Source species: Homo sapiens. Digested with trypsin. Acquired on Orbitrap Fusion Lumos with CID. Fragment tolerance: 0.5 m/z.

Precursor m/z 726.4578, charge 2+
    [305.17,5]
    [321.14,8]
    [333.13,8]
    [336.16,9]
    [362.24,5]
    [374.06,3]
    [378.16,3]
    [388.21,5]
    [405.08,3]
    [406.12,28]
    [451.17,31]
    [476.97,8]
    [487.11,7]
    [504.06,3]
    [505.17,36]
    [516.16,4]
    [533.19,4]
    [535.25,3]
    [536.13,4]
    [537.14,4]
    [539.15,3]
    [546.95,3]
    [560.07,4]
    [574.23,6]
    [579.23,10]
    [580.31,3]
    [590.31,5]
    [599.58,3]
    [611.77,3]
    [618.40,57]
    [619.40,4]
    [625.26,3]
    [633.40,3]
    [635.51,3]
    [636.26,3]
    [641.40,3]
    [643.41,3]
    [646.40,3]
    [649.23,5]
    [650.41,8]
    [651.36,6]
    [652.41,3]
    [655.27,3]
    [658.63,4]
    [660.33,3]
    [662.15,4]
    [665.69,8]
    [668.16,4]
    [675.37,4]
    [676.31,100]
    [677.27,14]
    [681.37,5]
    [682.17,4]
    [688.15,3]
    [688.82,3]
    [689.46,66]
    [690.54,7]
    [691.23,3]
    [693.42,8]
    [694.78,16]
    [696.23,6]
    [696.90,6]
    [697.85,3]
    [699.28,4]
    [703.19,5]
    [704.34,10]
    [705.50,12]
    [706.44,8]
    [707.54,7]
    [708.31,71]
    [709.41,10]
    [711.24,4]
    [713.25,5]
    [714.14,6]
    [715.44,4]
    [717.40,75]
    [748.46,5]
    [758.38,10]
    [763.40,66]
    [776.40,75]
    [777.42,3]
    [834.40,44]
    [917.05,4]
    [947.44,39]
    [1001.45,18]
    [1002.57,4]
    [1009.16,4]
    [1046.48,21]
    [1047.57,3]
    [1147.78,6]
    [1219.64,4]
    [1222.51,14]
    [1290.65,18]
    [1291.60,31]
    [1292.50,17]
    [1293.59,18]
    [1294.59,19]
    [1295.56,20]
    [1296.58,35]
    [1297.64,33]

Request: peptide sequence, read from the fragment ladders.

The precursor is at m/z 726.4578, its charge is 2+, and its neutral mass is 1450.901 Da.

Stepping through the y ions from the C-terminus, beginning from water plus a proton (19.018):
y1 451.17: +432.15 = K(+304.21)
y2 579.23: +128.06 = Q
y3 676.31: +97.08 = P
y4 763.40: +87.09 = S
y5 834.40: +71.00 = A
y6 947.44: +113.04 = L/I
y7 1046.48: +99.04 = V
Last y -> MH+ (whole peptide): 405.43 = T with the terminal +304.21

From the N-terminus, the b series, with one proton (1.007) as its origin:
b1 406.12: +405.11 = T with the terminal +304.21
b2 505.17: +99.05 = V
b3 618.40: +113.23 = L/I
b4 689.46: +71.06 = A
b5 776.40: +86.94 = S
b7 1001.45: +225.05 = tentatively P + Q, order unknown
(MH+ - H2O) less the final b ion: 432.45 = K(+304.21)

The sequence assigned to this spectrum is (tmtpro)-TVLASPQK(tmtpro), and its computed mass is 1450.900 Da. The steps do not tell L from I, so the letters chosen there are not shown by the ladders.

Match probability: 99%
Fragment ions: a1 (378.16), b1 (406.12), y1 (451.17), b2-18 (487.11), b2 (505.17), y2 (579.23), y2 iso1 (580.31), a3 (590.31), b3 (618.40), b3 iso1 (619.40), y3 (676.31), y3 iso1 (677.27), b4 (689.46), b4 iso1 (690.54), precursor-18^2 (717.40), b5-18 (758.38), y4 (763.40), b5 (776.40), b5 iso1 (777.42), y5 (834.40), y6 (947.44), b7 (1001.45), b7 iso1 (1002.57), y7 (1046.48), y7 iso1 (1047.57)